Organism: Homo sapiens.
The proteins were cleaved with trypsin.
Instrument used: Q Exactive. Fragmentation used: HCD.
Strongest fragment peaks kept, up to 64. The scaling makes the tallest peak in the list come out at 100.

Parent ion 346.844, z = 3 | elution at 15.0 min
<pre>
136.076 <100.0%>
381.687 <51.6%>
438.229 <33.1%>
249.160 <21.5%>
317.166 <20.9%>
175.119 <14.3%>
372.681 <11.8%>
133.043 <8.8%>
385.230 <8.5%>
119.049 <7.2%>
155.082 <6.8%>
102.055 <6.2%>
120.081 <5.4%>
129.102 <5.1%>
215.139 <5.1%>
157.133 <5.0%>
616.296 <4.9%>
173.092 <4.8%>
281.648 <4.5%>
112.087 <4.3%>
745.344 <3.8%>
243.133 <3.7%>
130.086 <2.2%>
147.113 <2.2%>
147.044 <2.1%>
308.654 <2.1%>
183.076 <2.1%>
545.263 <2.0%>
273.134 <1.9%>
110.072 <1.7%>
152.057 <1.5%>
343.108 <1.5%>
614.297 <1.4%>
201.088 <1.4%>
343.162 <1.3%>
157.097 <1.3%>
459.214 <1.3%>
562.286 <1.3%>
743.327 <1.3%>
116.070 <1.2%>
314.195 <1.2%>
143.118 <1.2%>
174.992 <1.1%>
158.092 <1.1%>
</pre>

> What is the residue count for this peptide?
Residues: 8.

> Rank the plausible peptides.
YIEAC[Carbamidomethyl]ARR (99%)

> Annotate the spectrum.
136.08: imm(Y), 381.69: y6++, 438.23: y7++, 249.16: a2+, 317.17: y5++, 175.12: y1+, 372.68: y6-H2O++, 133.04: imm(C(cam)), 385.23: y3-NH3+, 102.06: imm(E), 215.14: int IE-CO, 616.30: y5-NH3+, 173.09: int EA-CO, 281.65: y4++, 112.09: imm(R-NH3), 745.34: y6-NH3+, 243.13: int IE, 308.65: y5-NH3++, 183.08: int EA-H2O, 545.26: y4-NH3+, 273.13: y4-NH3++, 201.09: int EA, 459.21: int AC[Carbamidomethyl]AR, 562.29: y4+, 314.20: y2-NH3+, 158.09: y1-NH3+